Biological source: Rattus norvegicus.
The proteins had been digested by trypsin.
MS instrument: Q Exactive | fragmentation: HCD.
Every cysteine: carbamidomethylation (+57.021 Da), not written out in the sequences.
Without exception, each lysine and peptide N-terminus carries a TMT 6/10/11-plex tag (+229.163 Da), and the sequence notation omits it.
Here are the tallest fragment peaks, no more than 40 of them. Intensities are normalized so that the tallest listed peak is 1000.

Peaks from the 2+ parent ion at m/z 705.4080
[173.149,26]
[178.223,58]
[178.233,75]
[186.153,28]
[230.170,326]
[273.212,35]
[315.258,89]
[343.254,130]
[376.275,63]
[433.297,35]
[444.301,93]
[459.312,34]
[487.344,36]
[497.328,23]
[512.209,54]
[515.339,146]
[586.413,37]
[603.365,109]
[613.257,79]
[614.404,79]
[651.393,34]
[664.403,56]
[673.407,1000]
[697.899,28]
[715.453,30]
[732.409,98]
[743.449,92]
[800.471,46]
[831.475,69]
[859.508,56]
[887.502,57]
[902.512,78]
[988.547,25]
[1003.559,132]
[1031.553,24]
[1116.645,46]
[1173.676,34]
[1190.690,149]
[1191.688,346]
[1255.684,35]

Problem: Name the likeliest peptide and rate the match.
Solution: LTAVEGSM[Oxidation]K, near certain

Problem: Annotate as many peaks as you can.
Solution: tag ion at 230.170, a1 at 315.258, b1 at 343.254, y1 at 376.275, b2 at 444.301, y2-64 at 459.312, a3 at 487.344, b3-18 at 497.328, b3 at 515.339, a4 at 586.413, y4-64 at 603.365, b4 at 614.404, precursor-64^2+ at 673.407, a5 at 715.453, y5-64 at 732.409, b5 at 743.449, b6 at 800.471, y6-64 at 831.475, a7 at 859.508, b7 at 887.502, y7-64 at 902.512, y8-64 at 1003.559

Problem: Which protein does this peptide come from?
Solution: Enhancer of mRNA-decapping protein 4 (Edc4, Q3ZAV8), residues 1080 to 1088.

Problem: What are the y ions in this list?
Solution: y1.

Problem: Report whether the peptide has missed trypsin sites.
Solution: Missed cleavages: none.

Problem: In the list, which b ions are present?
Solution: b1, b2, b3, b4, b5, b6 and b7.